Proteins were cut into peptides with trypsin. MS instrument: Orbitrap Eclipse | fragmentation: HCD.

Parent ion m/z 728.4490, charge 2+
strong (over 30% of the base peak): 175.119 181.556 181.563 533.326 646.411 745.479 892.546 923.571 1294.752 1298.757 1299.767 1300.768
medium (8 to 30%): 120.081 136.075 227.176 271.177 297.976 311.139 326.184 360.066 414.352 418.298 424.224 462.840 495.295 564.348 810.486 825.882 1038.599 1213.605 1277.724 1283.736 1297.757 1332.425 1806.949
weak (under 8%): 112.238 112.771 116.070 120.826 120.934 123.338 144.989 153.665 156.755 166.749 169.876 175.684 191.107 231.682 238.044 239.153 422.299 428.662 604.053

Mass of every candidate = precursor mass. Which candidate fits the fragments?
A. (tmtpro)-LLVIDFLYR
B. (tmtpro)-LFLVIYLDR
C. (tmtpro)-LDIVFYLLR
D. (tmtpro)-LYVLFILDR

Chosen: C ((tmtpro)-LDIVFYLLR). Matching the b and y ions to the spectrum gives 3 for A, 3 for B, 10 for C and 3 for D.

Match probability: 0.99
Fragment ions: Imm-F at 120.08; Imm-Y at 136.08; y1 at 175.12; y2-NH3 at 271.18; b1 at 418.30; FYL internal at 424.22; b2 at 533.33; y4 at 564.35; b3 at 646.41; b4 at 745.48; y6 at 810.49; b5 at 892.55; y7 at 923.57; y8 at 1038.60